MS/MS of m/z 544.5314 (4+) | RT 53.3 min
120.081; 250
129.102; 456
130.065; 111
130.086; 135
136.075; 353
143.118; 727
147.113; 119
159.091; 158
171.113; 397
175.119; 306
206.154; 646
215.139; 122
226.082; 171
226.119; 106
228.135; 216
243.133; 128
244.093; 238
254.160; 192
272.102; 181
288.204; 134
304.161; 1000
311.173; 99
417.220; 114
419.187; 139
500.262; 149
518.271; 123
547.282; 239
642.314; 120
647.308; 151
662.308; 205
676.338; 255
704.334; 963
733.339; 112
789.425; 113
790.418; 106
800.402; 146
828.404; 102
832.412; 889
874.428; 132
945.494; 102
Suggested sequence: RPYTEGLGLENIGIDKDER - near certain, 99%
PTMs: none; Calculated mass: 2174.0968 Da; Precursor mass error: -0.1 ppm; Explained intensity: 69%; Backbone bonds with an ion: 12 of 18; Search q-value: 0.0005; Measured neutral mass: 2174.096 Da; Stretches of unproven order: R1-P2, L7-N11, G13-I14
Peak labels: 304.161 y2, 704.334 b6, 832.412 y7, 143.118 int. GL-CO, 171.113 int. GL, 136.075 imm(Y), 175.119 y1, 676.338 a6, 547.282 y4, 244.093 int. EN, 228.135 int. NI, 662.308 y5, 254.160 b2, 226.082 int. EN-H2O, 647.308 b5, 500.262 b4-H2O, 419.187 y3, 243.133 int. LE, 518.271 b4, 215.139 int. LE-CO, 417.220 b3, 945.494 y8

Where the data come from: Sample conditions: material: conidial surface peptides (trypsin shaving); medium: potato dextrose agar. The digest was prepared with trypsin. Spectra were acquired on Q Exactive HF.